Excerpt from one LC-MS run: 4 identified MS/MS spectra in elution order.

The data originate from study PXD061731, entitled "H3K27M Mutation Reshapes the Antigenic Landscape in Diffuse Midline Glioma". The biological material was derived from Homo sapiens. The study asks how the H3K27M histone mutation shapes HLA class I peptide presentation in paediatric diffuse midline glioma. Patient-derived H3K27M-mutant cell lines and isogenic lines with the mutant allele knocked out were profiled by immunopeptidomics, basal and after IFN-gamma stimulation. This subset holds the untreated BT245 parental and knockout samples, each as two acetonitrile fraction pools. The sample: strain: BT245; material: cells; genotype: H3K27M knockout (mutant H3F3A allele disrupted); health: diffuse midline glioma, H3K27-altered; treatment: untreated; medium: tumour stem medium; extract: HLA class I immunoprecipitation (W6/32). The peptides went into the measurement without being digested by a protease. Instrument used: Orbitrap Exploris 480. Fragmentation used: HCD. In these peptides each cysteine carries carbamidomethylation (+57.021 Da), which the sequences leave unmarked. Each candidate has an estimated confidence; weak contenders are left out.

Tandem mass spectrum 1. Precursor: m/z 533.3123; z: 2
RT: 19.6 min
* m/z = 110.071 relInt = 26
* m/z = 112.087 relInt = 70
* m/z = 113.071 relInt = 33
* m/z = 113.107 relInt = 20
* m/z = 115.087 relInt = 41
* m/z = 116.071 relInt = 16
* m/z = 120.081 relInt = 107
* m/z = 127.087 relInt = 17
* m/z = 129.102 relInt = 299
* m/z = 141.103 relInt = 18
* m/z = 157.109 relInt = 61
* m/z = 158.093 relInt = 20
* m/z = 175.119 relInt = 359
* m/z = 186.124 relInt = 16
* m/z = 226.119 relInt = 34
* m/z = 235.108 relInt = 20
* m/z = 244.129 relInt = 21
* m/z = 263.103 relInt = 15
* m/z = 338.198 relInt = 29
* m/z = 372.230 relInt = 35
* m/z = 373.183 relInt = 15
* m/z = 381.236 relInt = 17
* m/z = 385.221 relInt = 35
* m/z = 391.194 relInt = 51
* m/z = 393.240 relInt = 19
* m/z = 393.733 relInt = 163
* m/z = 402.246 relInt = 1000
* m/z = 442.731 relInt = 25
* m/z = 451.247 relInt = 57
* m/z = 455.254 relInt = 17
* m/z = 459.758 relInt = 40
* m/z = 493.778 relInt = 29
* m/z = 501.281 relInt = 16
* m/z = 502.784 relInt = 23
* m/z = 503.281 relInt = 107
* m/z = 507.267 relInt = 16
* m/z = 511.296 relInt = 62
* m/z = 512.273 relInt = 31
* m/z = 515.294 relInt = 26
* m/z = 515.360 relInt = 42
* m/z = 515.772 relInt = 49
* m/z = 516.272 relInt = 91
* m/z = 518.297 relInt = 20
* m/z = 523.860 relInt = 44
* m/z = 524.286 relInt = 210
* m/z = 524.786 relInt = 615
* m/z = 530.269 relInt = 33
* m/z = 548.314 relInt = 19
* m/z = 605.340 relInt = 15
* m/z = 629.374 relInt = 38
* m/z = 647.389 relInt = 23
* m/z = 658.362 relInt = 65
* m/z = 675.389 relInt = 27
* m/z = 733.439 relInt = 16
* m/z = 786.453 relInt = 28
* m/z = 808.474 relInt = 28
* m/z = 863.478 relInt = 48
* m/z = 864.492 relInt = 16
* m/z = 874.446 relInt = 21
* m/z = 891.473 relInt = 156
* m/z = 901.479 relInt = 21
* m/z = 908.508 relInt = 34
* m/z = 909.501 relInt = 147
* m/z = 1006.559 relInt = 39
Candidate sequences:
1. RTFLSKTGR, 99%
Mods: none
Matched intensity: 18%
Fragment matches:
* m/z = 110.071 relInt = 26 label = ?
* m/z = 112.087 relInt = 70 label = R-NH3 immonium
* m/z = 113.071 relInt = 33 label = ?
* m/z = 113.107 relInt = 20 label = ?
* m/z = 115.087 relInt = 41 label = ?
* m/z = 116.071 relInt = 16 label = ?
* m/z = 120.081 relInt = 107 label = F immonium
* m/z = 127.087 relInt = 17 label = ?
* m/z = 129.102 relInt = 299 label = ?
* m/z = 141.103 relInt = 18 label = ?
* m/z = 157.109 relInt = 61 label = y1-H2O
* m/z = 158.093 relInt = 20 label = y1-NH3
* m/z = 175.119 relInt = 359 label = y1
* m/z = 186.124 relInt = 16 label = ?
* m/z = 226.119 relInt = 34 label = ?
* m/z = 235.108 relInt = 20 label = ?
* m/z = 244.129 relInt = 21 label = ?
* m/z = 263.103 relInt = 15 label = ?
* m/z = 338.198 relInt = 29 label = ?
* m/z = 372.230 relInt = 35 label = ?
* m/z = 373.183 relInt = 15 label = ?
* m/z = 381.236 relInt = 17 label = ?
* m/z = 385.221 relInt = 35 label = ?
* m/z = 391.194 relInt = 51 label = ?
* m/z = 393.240 relInt = 19 label = ?
* m/z = 393.733 relInt = 163 label = ?
* m/z = 402.246 relInt = 1000 label = ?
* m/z = 442.731 relInt = 25 label = ?
* m/z = 451.247 relInt = 57 label = ?
* m/z = 455.254 relInt = 17 label = y8(2+)
* m/z = 459.758 relInt = 40 label = ?
* m/z = 493.778 relInt = 29 label = ?
* m/z = 501.281 relInt = 16 label = b4-NH3
* m/z = 502.784 relInt = 23 label = ?
* m/z = 503.281 relInt = 107 label = ?
* m/z = 507.267 relInt = 16 label = ?
* m/z = 511.296 relInt = 62 label = ?
* m/z = 512.273 relInt = 31 label = ?
* m/z = 515.294 relInt = 26 label = ?
* m/z = 515.360 relInt = 42 label = ?
* m/z = 515.772 relInt = 49 label = ?
* m/z = 516.272 relInt = 91 label = ?
* m/z = 518.297 relInt = 20 label = ?
* m/z = 523.860 relInt = 44 label = ?
* m/z = 524.286 relInt = 210 label = ?
* m/z = 524.786 relInt = 615 label = ?
* m/z = 530.269 relInt = 33 label = ?
* m/z = 548.314 relInt = 19 label = y5
* m/z = 605.340 relInt = 15 label = b5
* m/z = 629.374 relInt = 38 label = ?
* m/z = 647.389 relInt = 23 label = ?
* m/z = 658.362 relInt = 65 label = ?
* m/z = 675.389 relInt = 27 label = ?
* m/z = 733.439 relInt = 16 label = b6
* m/z = 786.453 relInt = 28 label = ?
* m/z = 808.474 relInt = 28 label = y7
* m/z = 863.478 relInt = 48 label = ?
* m/z = 864.492 relInt = 16 label = ?
* m/z = 874.446 relInt = 21 label = ?
* m/z = 891.473 relInt = 156 label = ?
* m/z = 901.479 relInt = 21 label = ?
* m/z = 908.508 relInt = 34 label = ?
* m/z = 909.501 relInt = 147 label = y8
* m/z = 1006.559 relInt = 39 label = ?

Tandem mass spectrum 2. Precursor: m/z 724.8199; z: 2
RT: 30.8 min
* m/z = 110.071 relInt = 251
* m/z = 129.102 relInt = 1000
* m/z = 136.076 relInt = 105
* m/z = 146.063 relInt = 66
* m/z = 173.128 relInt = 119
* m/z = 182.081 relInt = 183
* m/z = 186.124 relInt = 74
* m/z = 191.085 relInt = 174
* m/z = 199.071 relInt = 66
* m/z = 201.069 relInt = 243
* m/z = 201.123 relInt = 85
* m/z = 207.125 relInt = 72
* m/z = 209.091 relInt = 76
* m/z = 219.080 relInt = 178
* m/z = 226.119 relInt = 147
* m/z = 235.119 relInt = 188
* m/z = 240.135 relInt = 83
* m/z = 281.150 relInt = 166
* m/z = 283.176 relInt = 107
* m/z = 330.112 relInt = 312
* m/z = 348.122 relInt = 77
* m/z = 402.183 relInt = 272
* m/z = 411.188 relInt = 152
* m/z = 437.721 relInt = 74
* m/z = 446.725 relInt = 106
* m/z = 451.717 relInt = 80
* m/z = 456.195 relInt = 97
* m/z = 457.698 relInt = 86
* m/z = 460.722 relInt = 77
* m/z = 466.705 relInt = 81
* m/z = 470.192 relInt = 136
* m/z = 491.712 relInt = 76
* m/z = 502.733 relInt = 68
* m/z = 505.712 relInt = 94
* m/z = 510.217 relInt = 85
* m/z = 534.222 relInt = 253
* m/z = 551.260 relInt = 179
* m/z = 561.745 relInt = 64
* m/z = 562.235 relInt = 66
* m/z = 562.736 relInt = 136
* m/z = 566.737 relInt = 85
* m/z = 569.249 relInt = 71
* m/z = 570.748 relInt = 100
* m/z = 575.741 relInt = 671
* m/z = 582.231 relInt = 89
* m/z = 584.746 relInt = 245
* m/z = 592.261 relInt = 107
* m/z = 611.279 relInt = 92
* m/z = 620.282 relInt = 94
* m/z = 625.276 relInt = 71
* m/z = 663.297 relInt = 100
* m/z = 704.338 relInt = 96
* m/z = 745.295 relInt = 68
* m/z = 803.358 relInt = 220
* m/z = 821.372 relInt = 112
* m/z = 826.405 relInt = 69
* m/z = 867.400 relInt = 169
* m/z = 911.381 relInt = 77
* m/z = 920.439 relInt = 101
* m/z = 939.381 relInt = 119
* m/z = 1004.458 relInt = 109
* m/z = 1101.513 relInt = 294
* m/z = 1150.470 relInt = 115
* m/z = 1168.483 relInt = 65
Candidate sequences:
1. MSEPHYGHAGTVY, 99%
Mods: none
Matched intensity: 57%
Fragment matches:
* m/z = 110.071 relInt = 251 label = H immonium
* m/z = 129.102 relInt = 1000 label = ?
* m/z = 136.076 relInt = 105 label = Y immonium
* m/z = 146.063 relInt = 66 label = ?
* m/z = 173.128 relInt = 119 label = int. TV-CO
* m/z = 182.081 relInt = 183 label = y1
* m/z = 186.124 relInt = 74 label = ?
* m/z = 191.085 relInt = 174 label = a2
* m/z = 199.071 relInt = 66 label = ?
* m/z = 201.069 relInt = 243 label = b2-H2O
* m/z = 201.123 relInt = 85 label = int. TV
* m/z = 207.125 relInt = 72 label = int. PH-CO
* m/z = 209.091 relInt = 76 label = ?
* m/z = 219.080 relInt = 178 label = b2
* m/z = 226.119 relInt = 147 label = ?
* m/z = 235.119 relInt = 188 label = int. PH
* m/z = 240.135 relInt = 83 label = ?
* m/z = 281.150 relInt = 166 label = y2
* m/z = 283.176 relInt = 107 label = ?
* m/z = 330.112 relInt = 312 label = b3-H2O
* m/z = 348.122 relInt = 77 label = b3
* m/z = 402.183 relInt = 272 label = ?
* m/z = 411.188 relInt = 152 label = ?
* m/z = 437.721 relInt = 74 label = ?
* m/z = 446.725 relInt = 106 label = ?
* m/z = 451.717 relInt = 80 label = ?
* m/z = 456.195 relInt = 97 label = ?
* m/z = 457.698 relInt = 86 label = ?
* m/z = 460.722 relInt = 77 label = ?
* m/z = 466.705 relInt = 81 label = ?
* m/z = 470.192 relInt = 136 label = b8(2+)
* m/z = 491.712 relInt = 76 label = ?
* m/z = 502.733 relInt = 68 label = y9(2+)
* m/z = 505.712 relInt = 94 label = b9(2+)
* m/z = 510.217 relInt = 85 label = ?
* m/z = 534.222 relInt = 253 label = b10(2+)
* m/z = 551.260 relInt = 179 label = y10(2+)
* m/z = 561.745 relInt = 64 label = ?
* m/z = 562.235 relInt = 66 label = ?
* m/z = 562.736 relInt = 136 label = ?
* m/z = 566.737 relInt = 85 label = ?
* m/z = 569.249 relInt = 71 label = ?
* m/z = 570.748 relInt = 100 label = ?
* m/z = 575.741 relInt = 671 label = b11-H2O(2+)
* m/z = 582.231 relInt = 89 label = b5
* m/z = 584.746 relInt = 245 label = b11(2+)
* m/z = 592.261 relInt = 107 label = int. PHYGH
* m/z = 611.279 relInt = 92 label = ?
* m/z = 620.282 relInt = 94 label = ?
* m/z = 625.276 relInt = 71 label = b12-H2O(2+)
* m/z = 663.297 relInt = 100 label = int. PHYGHA
* m/z = 704.338 relInt = 96 label = y7
* m/z = 745.295 relInt = 68 label = b6
* m/z = 803.358 relInt = 220 label = ?
* m/z = 821.372 relInt = 112 label = ?
* m/z = 826.405 relInt = 69 label = ?
* m/z = 867.400 relInt = 169 label = y8
* m/z = 911.381 relInt = 77 label = a8
* m/z = 920.439 relInt = 101 label = ?
* m/z = 939.381 relInt = 119 label = b8
* m/z = 1004.458 relInt = 109 label = y9
* m/z = 1101.513 relInt = 294 label = y10
* m/z = 1150.470 relInt = 115 label = b11-H2O
* m/z = 1168.483 relInt = 65 label = b11

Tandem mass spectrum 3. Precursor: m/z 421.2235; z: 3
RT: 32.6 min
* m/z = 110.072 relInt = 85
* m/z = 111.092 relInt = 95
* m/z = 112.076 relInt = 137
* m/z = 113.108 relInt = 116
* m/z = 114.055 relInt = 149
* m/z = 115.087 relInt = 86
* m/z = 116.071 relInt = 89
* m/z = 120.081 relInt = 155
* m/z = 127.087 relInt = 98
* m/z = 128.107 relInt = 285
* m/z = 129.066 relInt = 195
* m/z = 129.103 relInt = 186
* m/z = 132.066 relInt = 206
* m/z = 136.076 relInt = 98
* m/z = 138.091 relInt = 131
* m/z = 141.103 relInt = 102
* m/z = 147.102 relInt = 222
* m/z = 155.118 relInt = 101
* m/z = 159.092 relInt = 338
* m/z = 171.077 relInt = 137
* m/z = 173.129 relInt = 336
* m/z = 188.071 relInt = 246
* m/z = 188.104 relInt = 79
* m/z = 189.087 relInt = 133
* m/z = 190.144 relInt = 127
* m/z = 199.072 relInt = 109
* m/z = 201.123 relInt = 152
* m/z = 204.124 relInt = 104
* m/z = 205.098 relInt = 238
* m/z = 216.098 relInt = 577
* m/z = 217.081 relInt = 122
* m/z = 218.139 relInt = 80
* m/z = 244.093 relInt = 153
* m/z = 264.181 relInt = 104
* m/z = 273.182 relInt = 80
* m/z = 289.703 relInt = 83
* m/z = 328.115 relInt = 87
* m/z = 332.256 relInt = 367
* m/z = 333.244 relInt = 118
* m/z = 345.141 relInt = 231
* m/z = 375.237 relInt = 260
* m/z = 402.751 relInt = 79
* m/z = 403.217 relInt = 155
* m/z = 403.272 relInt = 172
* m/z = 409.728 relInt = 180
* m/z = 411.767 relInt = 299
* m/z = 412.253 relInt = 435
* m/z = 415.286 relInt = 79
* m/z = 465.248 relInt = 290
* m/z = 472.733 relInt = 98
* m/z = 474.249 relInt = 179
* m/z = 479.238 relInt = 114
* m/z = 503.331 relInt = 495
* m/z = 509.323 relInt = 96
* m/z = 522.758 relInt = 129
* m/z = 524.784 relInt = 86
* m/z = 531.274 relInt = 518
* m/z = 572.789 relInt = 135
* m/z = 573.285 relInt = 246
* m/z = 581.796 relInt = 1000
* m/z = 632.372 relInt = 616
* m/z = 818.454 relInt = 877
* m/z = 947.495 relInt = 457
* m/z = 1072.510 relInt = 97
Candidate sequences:
1. VTNEWEKRLS, 99%
Mods: none
Matched intensity: 53%
Fragment matches:
* m/z = 110.072 relInt = 85 label = ?
* m/z = 111.092 relInt = 95 label = ?
* m/z = 112.076 relInt = 137 label = ?
* m/z = 113.108 relInt = 116 label = ?
* m/z = 114.055 relInt = 149 label = ?
* m/z = 115.087 relInt = 86 label = ?
* m/z = 116.071 relInt = 89 label = ?
* m/z = 120.081 relInt = 155 label = ?
* m/z = 127.087 relInt = 98 label = ?
* m/z = 128.107 relInt = 285 label = ?
* m/z = 129.066 relInt = 195 label = ?
* m/z = 129.103 relInt = 186 label = ?
* m/z = 132.066 relInt = 206 label = ?
* m/z = 136.076 relInt = 98 label = ?
* m/z = 138.091 relInt = 131 label = ?
* m/z = 141.103 relInt = 102 label = ?
* m/z = 147.102 relInt = 222 label = ?
* m/z = 155.118 relInt = 101 label = ?
* m/z = 159.092 relInt = 338 label = W immonium
* m/z = 171.077 relInt = 137 label = ?
* m/z = 173.129 relInt = 336 label = a2
* m/z = 188.071 relInt = 246 label = ?
* m/z = 188.104 relInt = 79 label = int. TN-CO
* m/z = 189.087 relInt = 133 label = ?
* m/z = 190.144 relInt = 127 label = ?
* m/z = 199.072 relInt = 109 label = ?
* m/z = 201.123 relInt = 152 label = b2
* m/z = 204.124 relInt = 104 label = ?
* m/z = 205.098 relInt = 238 label = ?
* m/z = 216.098 relInt = 577 label = int. TN
* m/z = 217.081 relInt = 122 label = ?
* m/z = 218.139 relInt = 80 label = ?
* m/z = 244.093 relInt = 153 label = int. NE
* m/z = 264.181 relInt = 104 label = ?
* m/z = 273.182 relInt = 80 label = ?
* m/z = 289.703 relInt = 83 label = ?
* m/z = 328.115 relInt = 87 label = ?
* m/z = 332.256 relInt = 367 label = ?
* m/z = 333.244 relInt = 118 label = ?
* m/z = 345.141 relInt = 231 label = int. TNE
* m/z = 375.237 relInt = 260 label = y3
* m/z = 402.751 relInt = 79 label = ?
* m/z = 403.217 relInt = 155 label = ?
* m/z = 403.272 relInt = 172 label = ?
* m/z = 409.728 relInt = 180 label = y6(2+)
* m/z = 411.767 relInt = 299 label = ?
* m/z = 412.253 relInt = 435 label = ?
* m/z = 415.286 relInt = 79 label = ?
* m/z = 465.248 relInt = 290 label = y7-H2O(2+)
* m/z = 472.733 relInt = 98 label = ?
* m/z = 474.249 relInt = 179 label = y7(2+)
* m/z = 479.238 relInt = 114 label = ?
* m/z = 503.331 relInt = 495 label = y4
* m/z = 509.323 relInt = 96 label = ?
* m/z = 522.758 relInt = 129 label = y8-NH3(2+)
* m/z = 524.784 relInt = 86 label = ?
* m/z = 531.274 relInt = 518 label = y8(2+)
* m/z = 572.789 relInt = 135 label = y9-H2O(2+)
* m/z = 573.285 relInt = 246 label = y9-NH3(2+)
* m/z = 581.796 relInt = 1000 label = y9(2+)
* m/z = 632.372 relInt = 616 label = y5
* m/z = 818.454 relInt = 877 label = y6
* m/z = 947.495 relInt = 457 label = y7
* m/z = 1072.510 relInt = 97 label = ?

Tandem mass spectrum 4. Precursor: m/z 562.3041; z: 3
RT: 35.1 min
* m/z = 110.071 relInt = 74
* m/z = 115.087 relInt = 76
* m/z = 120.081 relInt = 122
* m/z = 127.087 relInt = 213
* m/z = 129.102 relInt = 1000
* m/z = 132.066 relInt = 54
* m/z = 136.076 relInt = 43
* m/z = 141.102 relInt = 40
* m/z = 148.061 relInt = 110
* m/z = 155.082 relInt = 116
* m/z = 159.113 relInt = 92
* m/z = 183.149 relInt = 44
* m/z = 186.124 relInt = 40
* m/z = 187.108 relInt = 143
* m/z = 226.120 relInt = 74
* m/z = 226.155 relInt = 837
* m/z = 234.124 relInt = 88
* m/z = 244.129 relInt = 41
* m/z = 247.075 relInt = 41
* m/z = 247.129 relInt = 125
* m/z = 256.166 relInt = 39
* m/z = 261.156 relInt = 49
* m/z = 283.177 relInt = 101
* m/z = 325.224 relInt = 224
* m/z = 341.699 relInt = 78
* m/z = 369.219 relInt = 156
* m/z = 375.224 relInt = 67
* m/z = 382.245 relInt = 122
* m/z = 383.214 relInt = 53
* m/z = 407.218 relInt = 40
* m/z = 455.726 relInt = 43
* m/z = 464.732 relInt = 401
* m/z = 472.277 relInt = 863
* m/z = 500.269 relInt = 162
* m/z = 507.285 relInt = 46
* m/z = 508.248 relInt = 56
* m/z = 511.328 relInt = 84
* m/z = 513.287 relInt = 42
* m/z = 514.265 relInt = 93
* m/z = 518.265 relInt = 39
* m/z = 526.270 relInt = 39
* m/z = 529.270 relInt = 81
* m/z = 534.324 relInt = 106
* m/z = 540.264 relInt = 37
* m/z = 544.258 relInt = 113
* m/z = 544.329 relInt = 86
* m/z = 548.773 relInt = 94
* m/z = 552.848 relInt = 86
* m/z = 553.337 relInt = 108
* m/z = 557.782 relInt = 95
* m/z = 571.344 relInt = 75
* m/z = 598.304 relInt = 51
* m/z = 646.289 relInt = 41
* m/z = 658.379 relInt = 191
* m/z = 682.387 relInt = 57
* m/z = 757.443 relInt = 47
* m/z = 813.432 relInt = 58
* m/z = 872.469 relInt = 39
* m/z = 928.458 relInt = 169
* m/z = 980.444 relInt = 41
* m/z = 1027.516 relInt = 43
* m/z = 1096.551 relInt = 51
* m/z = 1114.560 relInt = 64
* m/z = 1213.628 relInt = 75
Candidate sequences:
1. GPKVKGDMDVSVPKVE, 99%
Mods: none
Matched intensity: 62%
Fragment matches:
* m/z = 110.071 relInt = 74 label = ?
* m/z = 115.087 relInt = 76 label = ?
* m/z = 120.081 relInt = 122 label = ?
* m/z = 127.087 relInt = 213 label = a2
* m/z = 129.102 relInt = 1000 label = ?
* m/z = 132.066 relInt = 54 label = ?
* m/z = 136.076 relInt = 43 label = ?
* m/z = 141.102 relInt = 40 label = ?
* m/z = 148.061 relInt = 110 label = y1
* m/z = 155.082 relInt = 116 label = b2
* m/z = 159.113 relInt = 92 label = int. VS-CO
* m/z = 183.149 relInt = 44 label = ?
* m/z = 186.124 relInt = 40 label = int. KG
* m/z = 187.108 relInt = 143 label = int. VS
* m/z = 226.120 relInt = 74 label = ?
* m/z = 226.155 relInt = 837 label = int. PK
* m/z = 234.124 relInt = 88 label = ?
* m/z = 244.129 relInt = 41 label = ?
* m/z = 247.075 relInt = 41 label = int. DM
* m/z = 247.129 relInt = 125 label = y2
* m/z = 256.166 relInt = 39 label = ?
* m/z = 261.156 relInt = 49 label = ?
* m/z = 283.177 relInt = 101 label = b3
* m/z = 325.224 relInt = 224 label = int. PKV
* m/z = 341.699 relInt = 78 label = b7(2+)
* m/z = 369.219 relInt = 156 label = ?
* m/z = 375.224 relInt = 67 label = y3
* m/z = 382.245 relInt = 122 label = b4
* m/z = 383.214 relInt = 53 label = ?
* m/z = 407.218 relInt = 40 label = b8(2+)
* m/z = 455.726 relInt = 43 label = b9-H2O(2+)
* m/z = 464.732 relInt = 401 label = b9(2+)
* m/z = 472.277 relInt = 863 label = y4
* m/z = 500.269 relInt = 162 label = ?
* m/z = 507.285 relInt = 46 label = ?
* m/z = 508.248 relInt = 56 label = ?
* m/z = 511.328 relInt = 84 label = ?
* m/z = 513.287 relInt = 42 label = ?
* m/z = 514.265 relInt = 93 label = b10(2+)
* m/z = 518.265 relInt = 39 label = ?
* m/z = 526.270 relInt = 39 label = ?
* m/z = 529.270 relInt = 81 label = ?
* m/z = 534.324 relInt = 106 label = ?
* m/z = 540.264 relInt = 37 label = ?
* m/z = 544.258 relInt = 113 label = ?
* m/z = 544.329 relInt = 86 label = ?
* m/z = 548.773 relInt = 94 label = b11-H2O(2+)
* m/z = 552.848 relInt = 86 label = ?
* m/z = 553.337 relInt = 108 label = y5-H2O
* m/z = 557.782 relInt = 95 label = b11(2+)
* m/z = 571.344 relInt = 75 label = y5
* m/z = 598.304 relInt = 51 label = b12-H2O(2+)
* m/z = 646.289 relInt = 41 label = ?
* m/z = 658.379 relInt = 191 label = y6
* m/z = 682.387 relInt = 57 label = b7
* m/z = 757.443 relInt = 47 label = y7
* m/z = 813.432 relInt = 58 label = b8
* m/z = 872.469 relInt = 39 label = y8
* m/z = 928.458 relInt = 169 label = b9
* m/z = 980.444 relInt = 41 label = ?
* m/z = 1027.516 relInt = 43 label = b10
* m/z = 1096.551 relInt = 51 label = b11-H2O
* m/z = 1114.560 relInt = 64 label = b11
* m/z = 1213.628 relInt = 75 label = b12